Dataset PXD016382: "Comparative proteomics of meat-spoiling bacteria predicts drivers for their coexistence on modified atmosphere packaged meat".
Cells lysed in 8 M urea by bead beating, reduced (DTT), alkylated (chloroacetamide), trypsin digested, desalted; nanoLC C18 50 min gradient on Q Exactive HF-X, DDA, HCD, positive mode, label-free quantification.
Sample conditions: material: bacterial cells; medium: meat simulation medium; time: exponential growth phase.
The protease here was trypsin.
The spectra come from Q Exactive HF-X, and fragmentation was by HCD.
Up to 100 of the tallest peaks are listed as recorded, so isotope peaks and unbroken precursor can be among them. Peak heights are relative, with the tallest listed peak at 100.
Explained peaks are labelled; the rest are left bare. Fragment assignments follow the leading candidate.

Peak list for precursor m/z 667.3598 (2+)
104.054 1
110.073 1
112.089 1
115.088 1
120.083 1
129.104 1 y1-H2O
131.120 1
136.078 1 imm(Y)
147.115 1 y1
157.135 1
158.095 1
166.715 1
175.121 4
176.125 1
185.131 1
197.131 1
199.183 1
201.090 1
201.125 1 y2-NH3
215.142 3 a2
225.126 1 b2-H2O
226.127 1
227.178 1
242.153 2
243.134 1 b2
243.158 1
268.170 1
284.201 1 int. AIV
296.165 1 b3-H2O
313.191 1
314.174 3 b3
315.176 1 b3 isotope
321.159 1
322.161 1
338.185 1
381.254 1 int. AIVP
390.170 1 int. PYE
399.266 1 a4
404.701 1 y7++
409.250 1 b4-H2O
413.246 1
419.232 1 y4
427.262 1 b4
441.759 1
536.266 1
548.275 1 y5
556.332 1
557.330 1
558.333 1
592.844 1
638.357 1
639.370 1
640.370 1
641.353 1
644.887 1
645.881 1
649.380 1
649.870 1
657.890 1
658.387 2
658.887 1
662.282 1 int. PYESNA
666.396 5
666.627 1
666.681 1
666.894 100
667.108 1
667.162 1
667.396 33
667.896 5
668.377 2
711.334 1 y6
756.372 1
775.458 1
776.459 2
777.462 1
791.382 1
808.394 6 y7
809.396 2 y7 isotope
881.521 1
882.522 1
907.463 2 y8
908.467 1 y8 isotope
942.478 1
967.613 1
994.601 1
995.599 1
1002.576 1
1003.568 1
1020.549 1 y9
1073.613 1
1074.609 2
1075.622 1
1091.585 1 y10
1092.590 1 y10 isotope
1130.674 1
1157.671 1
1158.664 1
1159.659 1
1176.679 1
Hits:
- EIAIVPYESNAK (confident)
Chemical formula: C60H96N14O20 | Theoretical neutral mass: 1332.6925 Da | Error: +9.4 ppm | Cleavages seen: 8 of 11 | Neutral mass: 1332.705 Da | Order not shown by the fragments: E1-I2, S9-A11